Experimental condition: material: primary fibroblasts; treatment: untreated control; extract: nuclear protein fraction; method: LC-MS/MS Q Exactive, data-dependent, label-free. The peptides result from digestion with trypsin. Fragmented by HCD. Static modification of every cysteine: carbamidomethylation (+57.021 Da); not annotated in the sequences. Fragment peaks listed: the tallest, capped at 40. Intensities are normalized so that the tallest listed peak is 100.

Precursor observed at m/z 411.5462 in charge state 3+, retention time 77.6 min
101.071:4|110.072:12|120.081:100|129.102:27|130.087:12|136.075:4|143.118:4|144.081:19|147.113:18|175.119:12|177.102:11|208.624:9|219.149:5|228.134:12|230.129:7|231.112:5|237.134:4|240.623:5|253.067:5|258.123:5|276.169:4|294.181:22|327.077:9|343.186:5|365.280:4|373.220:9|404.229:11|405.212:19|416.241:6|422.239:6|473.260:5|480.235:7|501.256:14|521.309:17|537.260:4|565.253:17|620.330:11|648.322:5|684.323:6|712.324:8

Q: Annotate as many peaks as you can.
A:
147.113	y1
294.181	y2
422.239	y3
521.309	y4
565.253	b5
712.324	b6
129.102	y1-H2O
130.087	y1-NH3
276.169	y2-H2O
404.229	y3-H2O
405.212	y3-NH3
501.256	b5-CH4SO
648.322	b6-CH4SO
537.260	a5
228.134	int(VQ)
101.071	immonium Q
120.081	immonium F

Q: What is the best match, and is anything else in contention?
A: M[Oxidation]RGFGFVQFK
Confidence: confident